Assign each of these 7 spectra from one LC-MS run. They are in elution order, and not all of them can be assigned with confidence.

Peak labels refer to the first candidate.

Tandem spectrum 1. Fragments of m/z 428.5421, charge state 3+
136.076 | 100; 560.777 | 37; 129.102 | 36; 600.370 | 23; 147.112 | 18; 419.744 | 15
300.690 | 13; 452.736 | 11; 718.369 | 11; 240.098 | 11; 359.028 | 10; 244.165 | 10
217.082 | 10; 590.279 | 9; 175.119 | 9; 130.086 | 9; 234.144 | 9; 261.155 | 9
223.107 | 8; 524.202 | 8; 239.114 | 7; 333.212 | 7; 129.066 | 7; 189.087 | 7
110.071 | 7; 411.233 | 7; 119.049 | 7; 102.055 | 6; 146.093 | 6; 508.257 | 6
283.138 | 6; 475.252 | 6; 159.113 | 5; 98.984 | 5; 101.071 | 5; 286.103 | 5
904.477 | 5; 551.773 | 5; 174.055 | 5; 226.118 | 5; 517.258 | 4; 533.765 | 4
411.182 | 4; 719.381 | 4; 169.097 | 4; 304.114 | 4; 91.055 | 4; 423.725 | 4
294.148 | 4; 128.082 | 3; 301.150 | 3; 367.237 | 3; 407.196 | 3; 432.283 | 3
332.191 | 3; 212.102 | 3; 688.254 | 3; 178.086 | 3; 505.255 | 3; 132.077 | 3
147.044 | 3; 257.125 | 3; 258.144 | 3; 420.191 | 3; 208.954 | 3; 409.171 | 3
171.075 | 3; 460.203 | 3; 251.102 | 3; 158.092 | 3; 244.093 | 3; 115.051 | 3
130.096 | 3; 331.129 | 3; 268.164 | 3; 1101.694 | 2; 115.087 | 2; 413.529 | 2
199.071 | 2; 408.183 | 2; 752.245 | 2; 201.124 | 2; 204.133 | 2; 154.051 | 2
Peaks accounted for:
m/z 147.112: y1
m/z 475.252: y4
m/z 590.279: y5
m/z 718.369: y6
m/z 904.477: y8
m/z 452.736: y8++
m/z 517.258: y9++
m/z 560.777: y10++
m/z 251.102: b2
m/z 129.102: y1-H2O
m/z 130.086: y1-NH3
m/z 258.144: y2-H2O
m/z 508.257: y9-H2O++
m/z 551.773: y10-H2O++
m/z 223.107: a2
m/z 286.103: internal-SES-H2O
m/z 304.114: internal-SES
m/z 101.071: Imm-Q
m/z 102.055: Imm-E
m/z 136.076: Imm-Y
Peptide call: YSESVKDAQEK [confident]
Explained intensity: 47%
Backbone bonds with an ion: 7 of 10
Protein match: Tropomyosin beta chain (TPM2, Q5KR48)
Position in protein: 60-70
Neutral mass: 1282.604 Da

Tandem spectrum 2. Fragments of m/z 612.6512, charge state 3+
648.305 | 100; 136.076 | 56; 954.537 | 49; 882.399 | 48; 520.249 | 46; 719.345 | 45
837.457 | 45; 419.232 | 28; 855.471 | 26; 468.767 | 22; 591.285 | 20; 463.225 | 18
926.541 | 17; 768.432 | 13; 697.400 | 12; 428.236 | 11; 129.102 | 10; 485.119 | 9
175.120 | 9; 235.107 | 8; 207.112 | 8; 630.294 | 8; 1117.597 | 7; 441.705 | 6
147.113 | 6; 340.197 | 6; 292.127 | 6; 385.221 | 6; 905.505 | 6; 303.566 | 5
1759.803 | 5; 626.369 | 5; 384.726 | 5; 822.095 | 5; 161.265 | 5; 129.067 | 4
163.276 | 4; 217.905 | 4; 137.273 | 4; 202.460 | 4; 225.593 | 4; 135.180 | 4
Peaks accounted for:
m/z 175.120: y1
m/z 463.225: y5
m/z 520.249: y6
m/z 591.285: y7
m/z 648.305: y8
m/z 719.345: y9
m/z 882.399: y10
m/z 441.705: y10++
m/z 626.369: b6
m/z 697.400: b7
m/z 768.432: b8
m/z 384.726: b8++
m/z 855.471: b9
m/z 428.236: b9++
m/z 954.537: b10
m/z 1117.597: b11
m/z 630.294: y8-H2O
m/z 340.197: b7-H2O++
m/z 837.457: b9-H2O
m/z 419.232: b9-H2O++
m/z 468.767: b10-H2O++
m/z 926.541: a10
m/z 129.067: internal-AG
m/z 207.112: internal-YA-CO
m/z 235.107: internal-YA
m/z 292.127: internal-YAG
m/z 136.076: Imm-Y
Peptide call: VRPVSSAASVYAGAGGSGSR [confident]
Explained intensity: 89%
Backbone bonds with an ion: 11 of 19
Protein match: KRT18 protein (KRT18, A6H7D3)
Position in protein: 38-57
Neutral mass: 1834.932 Da

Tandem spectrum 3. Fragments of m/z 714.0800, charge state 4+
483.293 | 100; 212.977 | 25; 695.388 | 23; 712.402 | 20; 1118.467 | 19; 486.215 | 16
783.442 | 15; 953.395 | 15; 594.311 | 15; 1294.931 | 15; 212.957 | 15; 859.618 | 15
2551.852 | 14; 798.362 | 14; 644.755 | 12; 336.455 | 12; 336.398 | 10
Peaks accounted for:
m/z 483.293: y5
m/z 712.402: y7
m/z 783.442: y8
m/z 1118.467: b10
m/z 486.215: b9-H2O++
Peptide call: DKAEEPM(+15.99)ATEPEPVGASEDAATQPPAAK [possible]
Neutral mass: 2852.291 Da

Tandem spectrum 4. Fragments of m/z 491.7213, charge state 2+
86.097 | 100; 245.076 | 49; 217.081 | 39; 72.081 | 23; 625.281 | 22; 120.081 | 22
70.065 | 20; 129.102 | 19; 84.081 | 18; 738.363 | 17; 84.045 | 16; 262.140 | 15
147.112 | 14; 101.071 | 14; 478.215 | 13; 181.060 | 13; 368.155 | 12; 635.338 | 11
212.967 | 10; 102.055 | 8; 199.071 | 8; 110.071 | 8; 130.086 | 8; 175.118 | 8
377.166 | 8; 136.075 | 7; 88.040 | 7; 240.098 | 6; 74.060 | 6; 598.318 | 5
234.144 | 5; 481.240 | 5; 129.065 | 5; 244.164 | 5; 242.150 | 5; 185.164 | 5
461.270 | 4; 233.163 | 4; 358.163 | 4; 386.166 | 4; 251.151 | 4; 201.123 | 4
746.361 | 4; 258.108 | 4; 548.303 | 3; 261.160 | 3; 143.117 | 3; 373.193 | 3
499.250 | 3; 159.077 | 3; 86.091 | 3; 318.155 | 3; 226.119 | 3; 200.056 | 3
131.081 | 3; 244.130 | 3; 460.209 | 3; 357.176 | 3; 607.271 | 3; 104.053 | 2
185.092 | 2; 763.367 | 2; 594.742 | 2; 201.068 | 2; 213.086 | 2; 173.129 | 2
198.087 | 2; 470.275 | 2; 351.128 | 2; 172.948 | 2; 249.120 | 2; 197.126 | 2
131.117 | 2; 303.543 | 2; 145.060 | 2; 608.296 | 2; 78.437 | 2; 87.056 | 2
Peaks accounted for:
m/z 147.112: y1
m/z 262.140: y2
m/z 377.166: y3
m/z 478.215: y4
m/z 625.281: y5
m/z 738.363: y6
m/z 245.076: b2
m/z 358.163: b3
m/z 129.102: y1-H2O
m/z 130.086: y1-NH3
m/z 244.130: y2-H2O
m/z 460.209: y4-H2O
m/z 607.271: y5-H2O
m/z 88.040: a1
m/z 217.081: a2
m/z 233.163: internal-LF-CO
m/z 261.160: internal-LF
m/z 74.060: Imm-T
m/z 84.045: Imm-E-H2O
m/z 84.081: Imm-K-NH3
m/z 86.097: Imm-L/I
m/z 102.055: Imm-E
m/z 120.081: Imm-F
Peptide call: DELFTDDK [confident]
Explained intensity: 60%
Backbone bonds with an ion: 6 of 7
Protein match: Carnitine O-palmitoyltransferase 2, mitochondrial (CPT2, Q2KJB7)
Position in protein: 232-239
Neutral mass: 981.428 Da
Likely also present: EQQIVIQSSGGLSK (3+, m/z 491.94): y2 234.144, b2 258.108, b3 386.166, y5 461.270, b4 499.250, y6 548.303, b5 598.318, y7 635.338

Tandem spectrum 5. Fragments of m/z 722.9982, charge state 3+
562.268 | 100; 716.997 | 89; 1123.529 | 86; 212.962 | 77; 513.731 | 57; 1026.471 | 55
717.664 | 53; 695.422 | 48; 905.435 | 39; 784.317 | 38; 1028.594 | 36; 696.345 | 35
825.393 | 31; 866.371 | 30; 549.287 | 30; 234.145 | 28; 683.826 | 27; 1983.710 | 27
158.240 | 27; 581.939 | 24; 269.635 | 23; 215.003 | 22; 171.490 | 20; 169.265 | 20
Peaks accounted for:
m/z 234.145: y2
m/z 549.287: y5
m/z 696.345: y6
m/z 825.393: y7
m/z 1026.471: y10
m/z 513.731: y10++
m/z 1123.529: y11
m/z 562.268: y11++
m/z 683.826: y13++
m/z 784.317: b7-NH3
m/z 716.997: prec-H2O+++
Peptide call: QSDENNLKDPGGSEFDSISK [probable]
Explained intensity: 56%
Backbone bonds with an ion: 7 of 19
Protein match: Protein ILRUN (ILRUN, A0AAA9RX60)
Position in protein: 266-285
Neutral mass: 2165.973 Da

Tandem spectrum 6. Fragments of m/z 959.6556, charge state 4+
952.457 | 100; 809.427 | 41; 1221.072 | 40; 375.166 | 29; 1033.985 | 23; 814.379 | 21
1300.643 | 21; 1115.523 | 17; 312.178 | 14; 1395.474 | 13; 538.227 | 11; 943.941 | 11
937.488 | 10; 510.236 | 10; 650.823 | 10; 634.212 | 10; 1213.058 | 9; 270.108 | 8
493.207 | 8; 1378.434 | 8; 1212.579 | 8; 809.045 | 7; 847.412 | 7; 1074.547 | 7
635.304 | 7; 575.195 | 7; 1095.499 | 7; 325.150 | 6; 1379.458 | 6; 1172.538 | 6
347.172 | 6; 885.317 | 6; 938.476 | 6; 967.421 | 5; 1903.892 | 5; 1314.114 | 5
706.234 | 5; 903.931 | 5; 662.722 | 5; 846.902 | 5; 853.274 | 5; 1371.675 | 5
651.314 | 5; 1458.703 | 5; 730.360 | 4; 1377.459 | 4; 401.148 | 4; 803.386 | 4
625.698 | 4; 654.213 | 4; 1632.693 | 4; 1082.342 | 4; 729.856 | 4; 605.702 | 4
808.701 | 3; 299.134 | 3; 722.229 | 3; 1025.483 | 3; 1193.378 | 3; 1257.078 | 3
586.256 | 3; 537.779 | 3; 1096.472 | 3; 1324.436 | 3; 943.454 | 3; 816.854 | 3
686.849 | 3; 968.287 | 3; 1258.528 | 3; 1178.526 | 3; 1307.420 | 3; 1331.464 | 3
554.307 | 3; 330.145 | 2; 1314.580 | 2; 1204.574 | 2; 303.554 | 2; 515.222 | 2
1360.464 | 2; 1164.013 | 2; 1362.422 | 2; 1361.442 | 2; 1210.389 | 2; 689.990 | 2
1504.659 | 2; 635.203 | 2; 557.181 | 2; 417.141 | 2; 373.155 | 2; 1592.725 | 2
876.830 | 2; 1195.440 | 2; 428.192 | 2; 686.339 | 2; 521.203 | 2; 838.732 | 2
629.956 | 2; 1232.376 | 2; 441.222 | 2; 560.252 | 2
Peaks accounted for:
m/z 312.178: y2
m/z 441.222: y3
m/z 554.307: y4
m/z 809.427: y7
m/z 937.488: y8
m/z 1074.547: y9
m/z 537.779: y9++
m/z 1300.643: y11
m/z 650.823: y11++
m/z 1371.675: y12
m/z 686.339: y12++
m/z 1458.703: y13
m/z 729.856: y13++
m/z 803.386: y14++
m/z 846.902: y15++
m/z 903.931: y16++
m/z 1903.892: y17
m/z 952.457: y17++
m/z 635.304: y17+++
m/z 1033.985: y18++
m/z 1115.523: y19++
m/z 1172.538: y20++
m/z 1221.072: y21++
m/z 814.379: y21+++
m/z 270.108: b3
m/z 401.148: b4
m/z 575.195: b5
m/z 706.234: b6
m/z 853.274: b7
m/z 968.287: b8
m/z 1082.342: b9
m/z 1210.389: b10
m/z 1324.436: b12
m/z 1395.474: b13
m/z 943.454: y17-H2O++
m/z 943.941: y17-NH3++
m/z 1025.483: y18-NH3++
m/z 1164.013: y20-NH3++
m/z 557.181: b5-H2O
m/z 1193.378: b10-NH3
m/z 1307.420: b12-NH3
m/z 1377.459: b13-H2O
m/z 1378.434: b13-NH3
m/z 373.155: a4
m/z 299.134: internal-PNS
m/z 375.166: internal-PNY
m/z 538.227: internal-PNYY
m/z 730.360: y13++ M+1
Peptide call: DGPMC(+71.04)MM(+15.99)DNQGGAPNYYPNSFSAPEHQPSALEHR [possible]; or DGPMC(+71.04)M(+15.99)MDNQGGAPNYYPNSFSAPEHQPSALEHR [possible]
Localization is not certain.
Protein match: Catalase (CAT, P00432)
Position in protein: 389-422
Neutral mass: 3834.593 Da

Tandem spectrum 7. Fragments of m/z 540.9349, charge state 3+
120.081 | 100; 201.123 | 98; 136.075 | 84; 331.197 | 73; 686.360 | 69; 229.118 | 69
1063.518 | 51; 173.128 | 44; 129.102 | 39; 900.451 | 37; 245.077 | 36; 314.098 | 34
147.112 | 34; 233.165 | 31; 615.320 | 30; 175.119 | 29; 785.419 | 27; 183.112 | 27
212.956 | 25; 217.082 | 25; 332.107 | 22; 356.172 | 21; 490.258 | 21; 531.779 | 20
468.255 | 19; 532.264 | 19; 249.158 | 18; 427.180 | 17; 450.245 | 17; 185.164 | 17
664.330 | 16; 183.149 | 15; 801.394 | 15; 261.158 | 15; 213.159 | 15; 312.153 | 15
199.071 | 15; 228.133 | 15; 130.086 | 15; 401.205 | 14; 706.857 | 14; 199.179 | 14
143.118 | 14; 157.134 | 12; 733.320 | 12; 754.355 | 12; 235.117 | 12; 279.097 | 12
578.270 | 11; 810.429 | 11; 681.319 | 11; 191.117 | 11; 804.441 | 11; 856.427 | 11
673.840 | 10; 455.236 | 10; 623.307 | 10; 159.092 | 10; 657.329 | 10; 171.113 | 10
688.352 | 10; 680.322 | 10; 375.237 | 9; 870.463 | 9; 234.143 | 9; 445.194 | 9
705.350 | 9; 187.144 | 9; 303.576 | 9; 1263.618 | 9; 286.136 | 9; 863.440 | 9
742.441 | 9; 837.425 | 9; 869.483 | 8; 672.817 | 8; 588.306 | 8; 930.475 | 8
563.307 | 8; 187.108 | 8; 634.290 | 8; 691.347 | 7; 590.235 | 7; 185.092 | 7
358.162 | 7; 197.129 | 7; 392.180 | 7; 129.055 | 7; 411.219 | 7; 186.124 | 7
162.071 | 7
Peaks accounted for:
m/z 147.112: y1
m/z 234.143: y2
m/z 331.197: y3
m/z 468.255: y4
m/z 615.320: y5
m/z 686.360: y6
m/z 785.419: y7
m/z 900.451: y8
m/z 1063.518: y9
m/z 532.264: y9++
m/z 1263.618: y11
m/z 754.355: y13++
m/z 229.118: b2
m/z 358.162: b3
m/z 445.194: b4
m/z 129.102: y1-H2O
m/z 130.086: y1-NH3
m/z 450.245: y4-H2O
m/z 623.307: y11-H2O++
m/z 427.180: b4-H2O
m/z 201.123: a2
m/z 143.118: internal-VA-CO
m/z 171.113: internal-VA
m/z 185.092: internal-PS
m/z 199.071: internal-ES-H2O
m/z 217.082: internal-ES
m/z 235.117: internal-HP
m/z 245.077: internal-DE
m/z 279.097: internal-YD
m/z 286.136: internal-DVA
m/z 314.098: internal-DES-H2O
m/z 332.107: internal-DES
m/z 356.172: internal-AFH
m/z 392.180: internal-IYD
m/z 455.236: internal-VAFH
m/z 120.081: Imm-F
m/z 136.075: Imm-Y
Peptide call: LDESIYDVAFHPSK [confident]
Explained intensity: 61%
Backbone bonds with an ion: 13 of 13
Protein match: Striatin-3 (STRN3, A5D7H2)
Position in protein: 768-781
Neutral mass: 1619.783 Da

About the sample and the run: Species: Bos taurus. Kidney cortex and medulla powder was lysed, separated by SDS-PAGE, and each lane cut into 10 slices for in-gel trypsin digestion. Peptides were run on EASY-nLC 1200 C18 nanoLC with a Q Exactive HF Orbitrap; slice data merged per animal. Experimental condition: strain: German Holstein; material: kidney cortex and medulla; medium: total mixed ration, 15% crude protein. The protein sample was treated with trypsin for digestion. MS used: Q Exactive HF.